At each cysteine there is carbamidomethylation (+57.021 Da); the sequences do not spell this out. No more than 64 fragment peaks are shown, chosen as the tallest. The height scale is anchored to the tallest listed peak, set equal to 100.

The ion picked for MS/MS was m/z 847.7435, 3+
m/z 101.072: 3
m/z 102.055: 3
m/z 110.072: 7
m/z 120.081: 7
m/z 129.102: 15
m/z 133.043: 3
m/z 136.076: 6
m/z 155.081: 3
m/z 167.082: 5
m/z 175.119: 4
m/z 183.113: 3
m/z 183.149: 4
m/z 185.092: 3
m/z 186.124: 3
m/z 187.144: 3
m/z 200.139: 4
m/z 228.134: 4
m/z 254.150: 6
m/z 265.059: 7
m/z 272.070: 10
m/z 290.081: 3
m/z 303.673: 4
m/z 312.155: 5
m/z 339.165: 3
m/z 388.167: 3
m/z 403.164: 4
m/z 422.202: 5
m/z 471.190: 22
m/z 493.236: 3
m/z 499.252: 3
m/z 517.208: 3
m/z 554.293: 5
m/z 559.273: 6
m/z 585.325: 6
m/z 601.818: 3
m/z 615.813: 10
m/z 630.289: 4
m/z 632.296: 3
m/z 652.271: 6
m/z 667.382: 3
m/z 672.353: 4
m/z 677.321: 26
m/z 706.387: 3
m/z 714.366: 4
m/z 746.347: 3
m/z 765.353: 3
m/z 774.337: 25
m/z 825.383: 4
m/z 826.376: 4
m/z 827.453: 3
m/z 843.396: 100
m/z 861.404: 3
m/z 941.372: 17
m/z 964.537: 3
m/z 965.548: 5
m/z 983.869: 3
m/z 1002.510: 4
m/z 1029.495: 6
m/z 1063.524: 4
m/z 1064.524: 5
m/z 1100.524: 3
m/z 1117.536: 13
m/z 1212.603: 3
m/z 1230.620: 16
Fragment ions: none made
Best match: no confident match
Observed mass: 2540.209 Da

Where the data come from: The sample material stems from Homo sapiens. What were the spectra measured on? Q Exactive HF.